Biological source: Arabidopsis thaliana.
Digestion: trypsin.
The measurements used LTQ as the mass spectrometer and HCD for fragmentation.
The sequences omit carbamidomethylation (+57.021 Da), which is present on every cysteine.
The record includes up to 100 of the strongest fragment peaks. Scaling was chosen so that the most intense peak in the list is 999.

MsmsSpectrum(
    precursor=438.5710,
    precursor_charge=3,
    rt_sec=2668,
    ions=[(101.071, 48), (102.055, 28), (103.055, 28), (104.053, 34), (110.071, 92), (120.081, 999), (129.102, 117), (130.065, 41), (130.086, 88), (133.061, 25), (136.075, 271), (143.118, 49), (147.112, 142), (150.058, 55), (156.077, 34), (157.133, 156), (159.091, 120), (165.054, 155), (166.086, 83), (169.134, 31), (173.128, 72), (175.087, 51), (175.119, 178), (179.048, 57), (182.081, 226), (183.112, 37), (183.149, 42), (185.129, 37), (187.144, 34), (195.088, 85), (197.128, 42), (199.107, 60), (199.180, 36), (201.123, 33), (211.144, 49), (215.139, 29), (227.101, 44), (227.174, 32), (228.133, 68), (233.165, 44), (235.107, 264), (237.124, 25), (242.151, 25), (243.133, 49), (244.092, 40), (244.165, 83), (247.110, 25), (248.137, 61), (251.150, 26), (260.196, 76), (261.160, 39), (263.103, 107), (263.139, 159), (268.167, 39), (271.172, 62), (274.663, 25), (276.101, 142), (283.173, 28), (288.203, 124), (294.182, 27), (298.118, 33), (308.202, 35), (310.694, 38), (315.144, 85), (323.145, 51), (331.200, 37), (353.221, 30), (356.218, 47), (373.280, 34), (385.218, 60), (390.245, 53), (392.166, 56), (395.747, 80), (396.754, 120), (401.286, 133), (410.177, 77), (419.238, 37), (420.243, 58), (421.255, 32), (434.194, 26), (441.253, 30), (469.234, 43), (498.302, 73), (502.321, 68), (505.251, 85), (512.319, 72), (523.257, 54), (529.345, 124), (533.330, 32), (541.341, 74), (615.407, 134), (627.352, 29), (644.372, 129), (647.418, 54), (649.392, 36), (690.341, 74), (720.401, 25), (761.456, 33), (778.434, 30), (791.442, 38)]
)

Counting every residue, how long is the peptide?
Residue count: 11.

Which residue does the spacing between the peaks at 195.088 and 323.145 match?
The distance between the peaks is 128.057, which fits the residue mass of glutamine (Q), 128.059.

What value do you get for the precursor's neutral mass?
1312.691 Da, the result of (m/z minus 1.00728) times 3.

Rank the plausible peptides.
1. GHQSLFDQLLR (confidence 99%)

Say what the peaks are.
- Imm-Q, 101.071
- Imm-H, 110.071
- Imm-F, 120.081
- y1, 175.119
- b2, 195.088
- y2-NH3, 271.172
- y2, 288.203
- b3, 323.145
- b4-H2O, 392.166
- y3, 401.286
- b4, 410.177
- b5-H2O, 505.251
- y4-NH3, 512.319
- b5, 523.257
- y4, 529.345
- y5, 644.372
- y6, 791.442

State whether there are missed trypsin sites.
No, none.

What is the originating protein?
Nuclear pore complex protein NUP205 (NUP205, F4KBW6), residues 1558 to 1568 (other genes whose proteins hold it: 5).

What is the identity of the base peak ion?
m/z 120.081 is due to Imm-F, that is, the immonium ion of phenylalanine.

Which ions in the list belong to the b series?
b2, b3, b4 and b5.